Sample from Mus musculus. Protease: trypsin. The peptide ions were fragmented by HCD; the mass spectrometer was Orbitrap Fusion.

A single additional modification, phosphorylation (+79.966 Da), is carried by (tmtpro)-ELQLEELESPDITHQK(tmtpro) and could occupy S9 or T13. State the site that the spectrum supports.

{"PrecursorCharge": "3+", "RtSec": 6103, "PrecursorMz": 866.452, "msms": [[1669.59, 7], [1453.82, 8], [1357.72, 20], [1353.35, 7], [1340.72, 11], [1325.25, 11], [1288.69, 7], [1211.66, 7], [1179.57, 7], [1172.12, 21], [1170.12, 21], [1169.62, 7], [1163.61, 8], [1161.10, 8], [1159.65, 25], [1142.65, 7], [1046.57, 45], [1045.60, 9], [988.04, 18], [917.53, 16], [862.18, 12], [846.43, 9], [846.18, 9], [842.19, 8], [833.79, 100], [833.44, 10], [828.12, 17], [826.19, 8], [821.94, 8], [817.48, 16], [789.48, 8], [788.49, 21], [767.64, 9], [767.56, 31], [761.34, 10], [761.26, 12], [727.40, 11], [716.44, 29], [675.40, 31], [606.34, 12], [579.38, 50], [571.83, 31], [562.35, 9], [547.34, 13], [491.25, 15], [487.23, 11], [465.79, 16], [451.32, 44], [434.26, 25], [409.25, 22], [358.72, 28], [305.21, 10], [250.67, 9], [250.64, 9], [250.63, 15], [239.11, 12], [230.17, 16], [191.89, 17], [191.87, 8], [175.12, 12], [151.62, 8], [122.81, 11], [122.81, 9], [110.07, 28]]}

Putting the modification on S9 matches y4 2+ at 409.25, y7 2+ at 571.83 and y4 at 817.48; putting it on T13 does not. The modified site is S9, giving (tmtpro)-ELQLEELES(ph)PDITHQK(tmtpro).

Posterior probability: 0.99
Annotated peaks:
  451.32 y1
  579.38 y2
  716.44 y3
  358.72 y3 2+
  817.48 y4
  409.25 y4 2+
  465.79 y5 2+
  1045.60 y6
  1142.65 y7
  571.83 y7 2+
  434.26 b1
  547.34 b2
  675.40 b3
  788.49 b4
  917.53 b5
  1046.57 b6
  1159.65 b7
  1288.69 b8
  562.35 y2-NH3
  1211.66 y8-H3PO4
  606.34 y8-H3PO4 2+
  1340.72 y9-H3PO4
  727.40 y10-H3PO4 2+
  1357.72 b9-H3PO4
  833.79 prec-H3PO4 3+
  239.11 int. TH
  110.07 Imm-H
  305.21 whole tag